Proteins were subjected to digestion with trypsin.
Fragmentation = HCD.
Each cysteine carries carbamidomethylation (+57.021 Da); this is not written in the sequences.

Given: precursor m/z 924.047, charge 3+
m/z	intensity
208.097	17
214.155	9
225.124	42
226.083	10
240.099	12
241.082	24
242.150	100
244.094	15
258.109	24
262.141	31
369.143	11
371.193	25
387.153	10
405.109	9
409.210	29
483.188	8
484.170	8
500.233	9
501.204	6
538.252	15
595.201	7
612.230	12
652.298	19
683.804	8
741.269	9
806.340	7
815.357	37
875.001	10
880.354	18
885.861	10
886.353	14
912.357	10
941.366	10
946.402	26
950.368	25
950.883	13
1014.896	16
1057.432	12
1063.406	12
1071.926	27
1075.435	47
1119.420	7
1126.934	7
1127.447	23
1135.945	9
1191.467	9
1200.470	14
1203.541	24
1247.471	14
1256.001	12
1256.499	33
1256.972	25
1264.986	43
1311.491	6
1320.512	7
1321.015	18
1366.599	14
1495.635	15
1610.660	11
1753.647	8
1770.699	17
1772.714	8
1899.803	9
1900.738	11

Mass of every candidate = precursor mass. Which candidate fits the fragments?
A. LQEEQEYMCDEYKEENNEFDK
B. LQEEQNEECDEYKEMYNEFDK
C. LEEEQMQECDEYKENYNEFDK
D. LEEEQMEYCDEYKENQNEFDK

Best fit: B
Series b and y, matched ions: 11 for A, 23 for B, 5 for C and 5 for D.

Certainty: 99%
Annotation: a2+ (214.155), b2-NH3+ (225.124), int NE-H2O (226.083), int QE-H2O (240.099), b2+ (242.150), int NE (244.094), int QE (258.109), y2+ (262.141), int QEE-H2O (369.143), b3+ (371.193), int QEE (387.153), int ECD (405.109), y3+ (409.210), b4+ (500.233), y4+ (538.252), y5+ (652.298), y10++ (683.804), y6+ (815.357), y13++ (885.861), y20+++ (886.353), y14-H2O++ (941.366), y7+ (946.402), y14++ (950.368), y15++ (1014.896), y8-H2O+ (1057.432), y16-NH3++ (1063.406), y16++ (1071.926), y8+ (1075.435), y17-H2O++ (1126.934), y17-NH3++ (1127.447), y17++ (1135.945), y18-H2O++ (1191.467), y18++ (1200.470), y9+ (1203.541), y19-H2O++ (1256.001), y19-NH3++ (1256.499), y19++ (1264.986), y20-NH3++ (1320.512), y20-NH3++ isotope (1321.015), y10+ (1366.599), y11+ (1495.635), y12+ (1610.660), y13-NH3+ (1753.647), y13+ (1770.699)